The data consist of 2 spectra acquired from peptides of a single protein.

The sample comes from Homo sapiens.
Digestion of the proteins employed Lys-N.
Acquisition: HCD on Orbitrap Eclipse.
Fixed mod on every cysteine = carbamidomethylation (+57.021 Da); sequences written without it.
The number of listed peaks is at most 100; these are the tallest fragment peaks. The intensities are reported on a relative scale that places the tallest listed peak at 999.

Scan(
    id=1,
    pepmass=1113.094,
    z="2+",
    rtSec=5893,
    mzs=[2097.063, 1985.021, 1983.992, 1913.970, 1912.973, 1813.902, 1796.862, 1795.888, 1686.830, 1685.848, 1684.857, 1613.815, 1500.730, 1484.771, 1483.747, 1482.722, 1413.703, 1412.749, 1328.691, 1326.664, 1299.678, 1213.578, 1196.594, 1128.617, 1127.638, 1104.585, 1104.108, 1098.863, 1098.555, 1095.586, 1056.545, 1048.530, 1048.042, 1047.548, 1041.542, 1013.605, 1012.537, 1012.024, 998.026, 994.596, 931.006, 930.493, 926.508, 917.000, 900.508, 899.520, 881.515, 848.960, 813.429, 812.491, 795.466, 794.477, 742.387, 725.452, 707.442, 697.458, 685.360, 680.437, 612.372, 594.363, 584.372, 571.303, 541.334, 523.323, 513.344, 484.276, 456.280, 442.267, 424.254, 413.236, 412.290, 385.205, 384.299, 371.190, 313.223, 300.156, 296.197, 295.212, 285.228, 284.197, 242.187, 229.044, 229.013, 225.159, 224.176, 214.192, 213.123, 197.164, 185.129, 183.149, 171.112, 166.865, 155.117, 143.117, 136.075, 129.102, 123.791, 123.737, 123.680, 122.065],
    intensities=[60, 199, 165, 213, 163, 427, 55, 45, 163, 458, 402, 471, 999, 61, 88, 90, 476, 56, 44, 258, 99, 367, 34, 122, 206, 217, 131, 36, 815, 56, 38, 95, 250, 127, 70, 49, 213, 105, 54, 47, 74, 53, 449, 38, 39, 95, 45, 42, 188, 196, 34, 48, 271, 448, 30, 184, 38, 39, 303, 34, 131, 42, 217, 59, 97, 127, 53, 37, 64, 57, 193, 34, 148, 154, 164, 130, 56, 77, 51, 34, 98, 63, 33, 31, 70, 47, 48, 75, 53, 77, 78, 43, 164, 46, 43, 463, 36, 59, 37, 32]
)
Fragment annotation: {"136.075": "imm(Y)", "143.117": "int(AV-CO)", "171.112": "int(AV)", "185.129": "y2-H2O", "214.192": "a2", "224.176": "b2-H2O", "225.159": "b2-NH3", "242.187": "b2", "284.197": "int(LAV)", "285.228": "a3", "295.212": "b3-H2O", "296.197": "b3-NH3", "300.156": "int(AVE)", "313.223": "b3", "371.190": "int(AVEA)", "384.299": "a4", "412.290": "b4", "413.236": "int(LAVE)", "523.323": "b5-H2O", "541.334": "b5", "584.372": "a6", "594.363": "b6-H2O", "612.372": "b6", "685.360": "y5", "697.458": "a7", "707.442": "b7-H2O", "725.452": "b7", "742.387": "y6", "794.477": "b8-H2O", "795.466": "b8-NH3", "812.491": "b8", "813.429": "y7", "848.960": "b17++", "881.515": "b9-H2O", "899.520": "b9", "926.508": "y8", "930.493": "b18++", "994.596": "b10-H2O", "1012.024": "b19++", "1041.542": "y9", "1047.548": "b20++", "1048.042": "b20++ M+1", "1098.555": "y10", "1104.585": "precursor-NH3++", "1127.638": "b11", "1213.578": "y11", "1299.678": "b13", "1326.664": "y12", "1412.749": "b14", "1413.703": "y13", "1482.722": "y14-H2O", "1500.730": "y14", "1613.815": "y15", "1684.857": "y16", "1685.848": "y16 M+1", "1795.888": "y17-H2O", "1796.862": "y17-NH3", "1813.902": "y17", "1912.973": "y18", "1913.970": "y18 M+1", "1983.992": "y19", "2097.063": "y20"}
Best candidate: KLAVEALSSLDGDLAGRYYAL
Confidence in the match: near certain, 99%

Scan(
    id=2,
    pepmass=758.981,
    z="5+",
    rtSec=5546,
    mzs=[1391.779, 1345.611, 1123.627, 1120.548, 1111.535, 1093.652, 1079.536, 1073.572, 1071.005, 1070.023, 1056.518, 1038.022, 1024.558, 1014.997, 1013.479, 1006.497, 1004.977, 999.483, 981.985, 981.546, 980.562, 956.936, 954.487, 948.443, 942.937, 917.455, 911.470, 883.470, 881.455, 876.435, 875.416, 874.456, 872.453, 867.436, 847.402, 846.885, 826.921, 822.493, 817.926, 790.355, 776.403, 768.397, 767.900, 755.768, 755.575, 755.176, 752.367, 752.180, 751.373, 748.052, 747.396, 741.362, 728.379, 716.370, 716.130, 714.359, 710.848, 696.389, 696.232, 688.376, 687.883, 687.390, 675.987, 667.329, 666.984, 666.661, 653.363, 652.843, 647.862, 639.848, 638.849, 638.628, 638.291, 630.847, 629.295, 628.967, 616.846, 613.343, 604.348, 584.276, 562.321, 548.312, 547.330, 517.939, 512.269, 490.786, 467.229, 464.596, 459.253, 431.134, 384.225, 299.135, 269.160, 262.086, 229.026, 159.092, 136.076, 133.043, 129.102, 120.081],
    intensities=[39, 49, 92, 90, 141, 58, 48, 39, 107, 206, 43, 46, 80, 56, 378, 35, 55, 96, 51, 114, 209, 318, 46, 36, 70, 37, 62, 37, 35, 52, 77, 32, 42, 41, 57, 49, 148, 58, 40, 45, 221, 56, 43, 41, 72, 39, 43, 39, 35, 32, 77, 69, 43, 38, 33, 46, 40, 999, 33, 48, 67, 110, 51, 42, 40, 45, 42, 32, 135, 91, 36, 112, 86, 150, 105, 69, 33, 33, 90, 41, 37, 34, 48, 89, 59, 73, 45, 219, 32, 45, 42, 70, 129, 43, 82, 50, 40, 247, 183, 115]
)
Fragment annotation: {"120.081": "imm(F)", "133.043": "imm(C(cam))", "136.076": "imm(Y)", "159.092": "imm(W)", "262.086": "int(TC)", "269.160": "y2", "299.135": "int(PSN)", "459.253": "b4", "464.596": "y14+++", "490.786": "y10++", "517.939": "y15+++", "547.330": "y11++", "604.348": "y12++", "638.291": "b15+++", "638.628": "b15+++ M+1", "638.849": "y13-H2O++", "647.862": "y13++", "675.987": "b16+++", "687.390": "y14-H2O++", "687.883": "y14-NH3++", "696.389": "y14++", "751.373": "b6", "755.575": "precursor-NH3^5", "767.900": "y15-NH3++", "768.397": "y15-NH3++ M+1", "776.403": "y15++", "790.355": "b12++", "817.926": "y16-H2O++", "822.493": "y8", "826.921": "y16++", "846.885": "b13++", "874.456": "y17-H2O++", "875.416": "b14++", "883.470": "y17++", "956.936": "b15++", "980.562": "y10", "1004.977": "b16-NH3++", "1013.479": "b16++", "1070.023": "b17++", "1093.652": "y11", "1111.535": "y29+++", "1120.548": "b18++", "1391.779": "y14"}
Best candidate: KSKDYEFM(ox)WNPHLGYILTCPSNLGTGLRAGVHI
Confidence in the match: near certain, 99%

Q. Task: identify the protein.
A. Creatine kinase B-type (CKB, P12277).

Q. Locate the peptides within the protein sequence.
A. KLAVEALSSLDGDLAGRYYAL (156-176), KSKDYEFMWNPHLGYILTCPSNLGTGLRAGVHI (265-297).

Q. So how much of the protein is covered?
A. Out of 381 residues, 54; that is 14%.